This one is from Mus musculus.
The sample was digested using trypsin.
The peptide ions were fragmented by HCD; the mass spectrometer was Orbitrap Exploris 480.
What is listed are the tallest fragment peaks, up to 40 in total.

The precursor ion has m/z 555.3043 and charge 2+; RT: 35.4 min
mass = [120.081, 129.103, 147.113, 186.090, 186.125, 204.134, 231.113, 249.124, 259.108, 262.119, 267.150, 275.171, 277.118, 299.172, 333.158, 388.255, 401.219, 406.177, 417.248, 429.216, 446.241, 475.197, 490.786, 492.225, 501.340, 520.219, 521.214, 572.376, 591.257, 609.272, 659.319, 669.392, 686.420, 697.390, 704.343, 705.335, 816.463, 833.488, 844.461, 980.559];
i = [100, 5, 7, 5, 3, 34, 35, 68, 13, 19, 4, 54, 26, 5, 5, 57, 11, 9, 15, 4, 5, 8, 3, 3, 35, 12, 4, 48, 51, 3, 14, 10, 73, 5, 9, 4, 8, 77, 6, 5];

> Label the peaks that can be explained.
y1 147.113, y2 204.134, y3 275.171, y4 388.255, y5 501.340, y6 572.376, y7 686.420, y8 833.488, y8++ 417.248, y9 980.559, y9++ 490.786, b2 277.118, b5 609.272, y1-H2O 129.103, y2-H2O 186.125, y7-NH3 669.392, y8-NH3 816.463, b2-H2O 259.108, b3-H2O 406.177, b4-H2O 520.219, b5-H2O 591.257, b6-H2O 704.343, a2 249.124, int. FN 262.119, int. NAI 299.172, int. FNA 333.158, int. FNAI 446.241, immonium F 120.081

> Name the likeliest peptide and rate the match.
#1 EFFNAIIAGK	very strong, 99%

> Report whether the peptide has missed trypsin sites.
Zero.